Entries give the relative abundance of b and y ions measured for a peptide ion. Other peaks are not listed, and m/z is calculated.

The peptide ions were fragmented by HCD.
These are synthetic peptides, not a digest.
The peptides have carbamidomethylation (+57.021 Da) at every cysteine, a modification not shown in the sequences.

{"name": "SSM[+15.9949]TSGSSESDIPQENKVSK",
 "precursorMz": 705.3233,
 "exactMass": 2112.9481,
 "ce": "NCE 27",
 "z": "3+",
 "peaks": {"147.113": [3, "y1"], "175.071": [9, "b2"], "234.145": [12, "y2"], "322.107": [12, "b3"], "333.213": [5, "y3"], "423.154": [10, "b4"], "461.308": [3, "y4"], "465.256": [65, "y8++"], "510.186": [3, "b5"], "521.798": [11, "y9++"], "575.351": [5, "y5"], "579.312": [2, "y10++"], "622.828": [5, "y11++"], "654.240": [2, "b7"], "687.349": [6, "y12++"], "704.394": [5, "y6"], "730.865": [14, "y13++"], "774.381": [10, "y14++"], "802.892": [50, "y15++"], "832.452": [6, "y7"], "846.408": [64, "y16++"], "896.932": [73, "y17++"], "929.505": [100, "y8"], "970.449": [13, "y18++"], "1042.589": [8, "y9"], "1072.374": [7, "b11"], "1157.616": [3, "y10"], "1185.458": [1, "b12"], "1244.648": [5, "y11"], "1373.691": [1, "y12"]}}

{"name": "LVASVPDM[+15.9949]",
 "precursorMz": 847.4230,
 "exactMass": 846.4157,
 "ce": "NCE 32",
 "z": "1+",
 "peaks": {"166.053": [10, "y1"], "213.160": [12, "b2"], "281.080": [16, "y2"], "284.197": [6, "b3"], "371.229": [9, "b4"], "378.133": [100, "y3"], "477.201": [4, "y4"]}}

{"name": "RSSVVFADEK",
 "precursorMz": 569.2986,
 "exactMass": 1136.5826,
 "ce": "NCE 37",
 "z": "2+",
 "peaks": {"147.113": [35, "y1"], "244.140": [1, "b2"], "276.155": [31, "y2"], "331.172": [3, "b3"], "338.692": [2, "b6++"], "374.211": [1, "b7++"], "391.182": [10, "y3"], "430.241": [15, "b4"], "462.219": [7, "y4"], "529.309": [46, "b5"], "609.288": [5, "y5"], "676.378": [29, "b6"], "708.356": [2, "y6"], "747.415": [15, "b7"], "862.442": [100, "b8"], "991.484": [10, "b9"]}}

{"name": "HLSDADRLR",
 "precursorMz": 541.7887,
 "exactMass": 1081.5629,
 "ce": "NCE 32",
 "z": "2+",
 "peaks": {"175.119": [31, "y1"], "227.108": [3, "b4++"], "251.150": [100, "b2"], "288.203": [11, "y2"], "315.688": [11, "y5++"], "338.182": [4, "b3"], "416.717": [16, "y7++"], "444.304": [48, "y3"], "453.209": [29, "b4"], "454.733": [4, "b8++"], "473.259": [24, "y8++"], "559.331": [2, "y4"], "630.368": [30, "y5"], "639.273": [34, "b6"], "745.395": [6, "y6"], "795.374": [8, "b7"], "832.427": [47, "y7"], "908.458": [11, "b8"], "945.511": [15, "y8"]}}

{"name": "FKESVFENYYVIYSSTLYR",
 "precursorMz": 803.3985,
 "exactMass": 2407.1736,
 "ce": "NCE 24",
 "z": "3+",
 "peaks": {"175.119": [5, "y1"], "276.171": [5, "b2"], "338.182": [8, "y2"], "405.213": [2, "b3"], "445.224": [5, "y7++"], "451.266": [6, "y3"], "491.237": [1, "b8++"], "501.766": [5, "y8++"], "551.301": [2, "y9++"], "552.314": [12, "y4"], "572.769": [4, "b9++"], "591.314": [6, "b5"], "639.346": [30, "y5"], "654.301": [6, "b10++"], "703.835": [9, "b11++"], "726.378": [67, "y6"], "738.382": [3, "b6"], "760.377": [5, "b12++"], "867.425": [3, "b7"], "885.425": [2, "b14++"], "889.441": [100, "y7"], "981.468": [4, "b8"], "1002.525": [57, "y8"], "1101.594": [23, "y9"], "1144.531": [11, "b9"], "1264.657": [8, "y10"], "1307.594": [14, "b10"], "1406.663": [22, "b11"], "1519.747": [7, "b12"]}}

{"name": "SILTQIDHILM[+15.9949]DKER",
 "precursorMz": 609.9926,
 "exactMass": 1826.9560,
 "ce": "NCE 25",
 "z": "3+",
 "peaks": {"175.119": [1, "y1"], "201.123": [36, "b2"], "314.207": [7, "b3"], "415.255": [2, "b4"], "432.257": [1, "y3"], "529.277": [2, "y8++"], "586.790": [5, "y9++"], "643.332": [8, "y10++"], "694.319": [2, "y5"], "698.861": [2, "b12++"], "707.361": [13, "y11++"], "757.885": [48, "y12++"], "807.403": [1, "y6"], "814.427": [100, "y13++"]}}

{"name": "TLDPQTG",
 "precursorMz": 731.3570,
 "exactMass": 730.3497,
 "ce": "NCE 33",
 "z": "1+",
 "peaks": {"215.139": [8, "b2"], "305.146": [12, "y3"], "330.166": [15, "b3"], "402.198": [100, "y4"], "427.219": [4, "b4"], "517.225": [13, "y5"], "555.277": [5, "b5"], "656.325": [11, "b6"]}}

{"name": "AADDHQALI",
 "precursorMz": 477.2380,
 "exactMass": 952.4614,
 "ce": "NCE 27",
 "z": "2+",
 "peaks": {"132.102": [47, "y1"], "143.081": [11, "b2"], "245.186": [11, "y2"], "258.108": [2, "b3"], "319.630": [4, "b6++"], "355.149": [12, "b7++"], "411.691": [2, "b8++"], "510.194": [4, "b5"], "638.253": [19, "b6"], "696.367": [1, "y6"], "709.290": [100, "b7"], "811.394": [13, "y7"], "822.374": [65, "b8"], "882.432": [4, "y8"]}}

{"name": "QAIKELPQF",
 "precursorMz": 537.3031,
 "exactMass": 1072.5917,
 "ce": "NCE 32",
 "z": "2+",
 "peaks": {"166.086": [100, "y1"], "200.103": [13, "b2"], "294.145": [9, "y2"], "313.187": [7, "b3"], "390.734": [8, "b7++"], "391.198": [56, "y3"], "454.764": [4, "b8++"], "504.282": [4, "y4"], "570.325": [8, "b5"], "683.409": [23, "b6"], "761.419": [10, "y6"], "780.461": [11, "b7"], "874.503": [12, "y7"], "945.540": [5, "y8"]}}